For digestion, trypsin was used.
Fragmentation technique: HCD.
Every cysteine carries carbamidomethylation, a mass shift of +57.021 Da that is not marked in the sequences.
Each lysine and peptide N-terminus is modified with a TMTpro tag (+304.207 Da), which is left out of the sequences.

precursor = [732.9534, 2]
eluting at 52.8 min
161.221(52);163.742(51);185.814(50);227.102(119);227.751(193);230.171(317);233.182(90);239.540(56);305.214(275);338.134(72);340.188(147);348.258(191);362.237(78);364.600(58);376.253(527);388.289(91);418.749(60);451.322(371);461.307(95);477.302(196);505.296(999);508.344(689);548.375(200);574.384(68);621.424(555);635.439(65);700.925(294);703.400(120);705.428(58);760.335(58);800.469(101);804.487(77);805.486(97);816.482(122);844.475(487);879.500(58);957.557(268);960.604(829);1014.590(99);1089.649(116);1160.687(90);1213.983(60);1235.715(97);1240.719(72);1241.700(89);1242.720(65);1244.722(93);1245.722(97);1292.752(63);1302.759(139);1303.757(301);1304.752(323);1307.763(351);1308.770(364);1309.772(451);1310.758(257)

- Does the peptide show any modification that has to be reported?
  No modification to report.

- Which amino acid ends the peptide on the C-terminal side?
  Lysine (K)

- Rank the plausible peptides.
  AEPEILGK
Certainty: 95%

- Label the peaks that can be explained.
  b2 = 505.296 | y6 = 960.604 | y2 = 508.344 | y3 = 621.424 | b1 = 376.253 | b5 = 844.475 | y1 = 451.322 | whole tag = 305.214 | b6 = 957.557 | a2 = 477.302 | a1 = 348.258 | internal PEI = 340.188 | a5 = 816.482 | internal EP = 227.102 | y7 = 1089.649 | b7 = 1014.590

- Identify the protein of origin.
  G protein-regulated inducer of neurite outgrowth 1 (GPRIN1, Q7Z2K8), residues 185 to 192.

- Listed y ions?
  y1, y2, y3, y6 and y7.

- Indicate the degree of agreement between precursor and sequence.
  With a calculated m/z of 732.9495, the error comes to +5.3 ppm.

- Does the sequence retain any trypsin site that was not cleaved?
  None were missed.